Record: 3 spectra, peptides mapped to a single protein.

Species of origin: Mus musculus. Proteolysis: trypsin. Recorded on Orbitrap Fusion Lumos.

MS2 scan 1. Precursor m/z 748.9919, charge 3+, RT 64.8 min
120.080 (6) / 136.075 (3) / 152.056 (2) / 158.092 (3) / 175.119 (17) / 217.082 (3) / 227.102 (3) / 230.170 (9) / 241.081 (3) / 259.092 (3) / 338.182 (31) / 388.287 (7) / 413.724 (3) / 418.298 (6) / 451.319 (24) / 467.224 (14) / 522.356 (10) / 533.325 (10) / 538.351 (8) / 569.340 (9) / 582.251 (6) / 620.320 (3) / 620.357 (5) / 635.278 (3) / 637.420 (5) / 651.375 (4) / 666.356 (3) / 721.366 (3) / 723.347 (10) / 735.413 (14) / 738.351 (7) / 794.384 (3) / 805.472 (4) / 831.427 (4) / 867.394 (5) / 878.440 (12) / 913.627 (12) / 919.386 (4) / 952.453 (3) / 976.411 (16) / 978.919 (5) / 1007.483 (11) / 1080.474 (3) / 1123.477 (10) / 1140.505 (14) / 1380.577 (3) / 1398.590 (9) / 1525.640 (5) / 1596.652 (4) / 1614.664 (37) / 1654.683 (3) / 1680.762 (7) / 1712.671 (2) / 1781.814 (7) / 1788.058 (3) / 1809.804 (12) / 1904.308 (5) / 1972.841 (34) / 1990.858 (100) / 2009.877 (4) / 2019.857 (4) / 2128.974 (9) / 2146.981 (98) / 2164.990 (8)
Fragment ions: {"175.119": "y(1) +R", "338.182": "y(2) +Y", "467.224": "y(3) +E", "582.251": "y(4) +D", "738.351": "y(5) +R", "867.394": "y(6) +E", "418.298": "b(1) +[+304.2071]-L", "533.325": "b(2) +D", "620.357": "b(3) +S", "878.440": "b(5) +EE", "1007.483": "b(6) +E", "158.092": "y(1)-NH3", "1140.505": "y(9)-H3PO4", "635.278": "y(10)-H3PO4++", "1398.590": "y(11)-H3PO4", "1614.664": "y(13)-H3PO4", "1680.762": "b(12)-H3PO4", "1809.804": "b(13)-H3PO4", "120.080": "F immonium", "136.075": "Y immonium"}
Best match: [+304.2071]-LDSEEEFGS[+79.9663]ERDEYR, probability 99%

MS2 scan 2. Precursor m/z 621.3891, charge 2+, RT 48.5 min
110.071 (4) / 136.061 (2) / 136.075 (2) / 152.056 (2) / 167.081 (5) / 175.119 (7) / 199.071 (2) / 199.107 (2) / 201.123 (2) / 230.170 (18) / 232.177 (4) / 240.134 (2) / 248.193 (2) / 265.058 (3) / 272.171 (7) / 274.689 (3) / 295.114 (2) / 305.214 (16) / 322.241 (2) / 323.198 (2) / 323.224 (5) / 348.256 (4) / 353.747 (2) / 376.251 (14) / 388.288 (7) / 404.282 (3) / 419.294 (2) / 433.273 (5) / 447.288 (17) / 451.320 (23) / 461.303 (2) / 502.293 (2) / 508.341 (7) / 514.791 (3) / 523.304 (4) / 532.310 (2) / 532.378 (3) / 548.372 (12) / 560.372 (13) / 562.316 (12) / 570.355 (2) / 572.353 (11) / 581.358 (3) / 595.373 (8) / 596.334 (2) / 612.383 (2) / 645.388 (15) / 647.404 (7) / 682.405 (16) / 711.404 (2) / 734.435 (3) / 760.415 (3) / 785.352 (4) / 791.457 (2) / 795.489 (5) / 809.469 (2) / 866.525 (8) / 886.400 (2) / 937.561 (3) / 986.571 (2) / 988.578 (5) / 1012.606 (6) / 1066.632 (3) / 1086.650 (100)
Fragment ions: {"451.320": "y(1) +K[+304.2071]", "508.341": "y(2) +G", "595.373": "y(3) +S", "682.405": "y(4) +S", "795.489": "y(5) +I", "866.525": "y(6) +A", "376.251": "b(1) +[+304.2071]-A", "447.288": "b(2) +A", "560.372": "b(3) +I", "647.404": "b(4) +S", "734.435": "b(5) +S", "791.457": "b(6) +G", "348.256": "a(1)", "419.294": "a(2)", "532.378": "a(3)", "612.383": "p-H2O++", "305.214": "cleaved tag"}
Best match: [+304.2071]-AAISSGK[+304.2071], probability 99%

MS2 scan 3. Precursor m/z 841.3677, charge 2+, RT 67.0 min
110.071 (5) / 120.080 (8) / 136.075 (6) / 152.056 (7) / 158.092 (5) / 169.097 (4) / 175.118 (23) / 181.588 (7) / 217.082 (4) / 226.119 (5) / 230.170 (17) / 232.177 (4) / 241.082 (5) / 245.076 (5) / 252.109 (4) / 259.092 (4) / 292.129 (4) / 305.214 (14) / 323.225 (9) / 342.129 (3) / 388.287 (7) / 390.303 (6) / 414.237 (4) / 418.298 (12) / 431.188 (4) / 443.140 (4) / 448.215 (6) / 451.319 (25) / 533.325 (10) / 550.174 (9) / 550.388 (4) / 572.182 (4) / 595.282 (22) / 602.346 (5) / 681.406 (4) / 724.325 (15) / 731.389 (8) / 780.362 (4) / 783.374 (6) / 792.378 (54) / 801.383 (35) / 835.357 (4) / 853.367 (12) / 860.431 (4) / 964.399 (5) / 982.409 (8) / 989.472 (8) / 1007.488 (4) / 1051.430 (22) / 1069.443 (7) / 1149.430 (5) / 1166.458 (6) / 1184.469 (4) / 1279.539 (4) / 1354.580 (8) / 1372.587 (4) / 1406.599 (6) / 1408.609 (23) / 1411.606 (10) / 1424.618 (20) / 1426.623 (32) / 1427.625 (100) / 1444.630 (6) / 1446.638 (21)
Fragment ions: {"175.118": "y(1) +R", "448.215": "y(4) +GSE", "595.282": "y(5) +F", "724.325": "y(6) +E", "853.367": "y(7) +E", "982.409": "y(8) +E", "418.298": "b(1) +[+304.2071]-L", "533.325": "b(2) +D", "158.092": "y(1)-NH3", "431.188": "y(4)-NH3", "835.357": "y(7)-H2O", "964.399": "y(8)-H2O", "1051.430": "y(9)-H3PO4", "1166.458": "y(10)-H3PO4", "602.346": "b(3)-H3PO4", "731.389": "b(4)-H3PO4", "860.431": "b(5)-H3PO4", "989.472": "b(6)-H3PO4", "1069.443": "b(6)-H2O", "390.303": "a(1)", "792.378": "p-H3PO4++", "292.129": "int FGS", "120.080": "F immonium", "305.214": "cleaved tag"}
Best match: [+304.2071]-LDS[+79.9663]EEEFGSER, probability 99%

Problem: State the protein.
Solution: Chromodomain helicase DNA binding protein 3 (Chd3, B1AR17).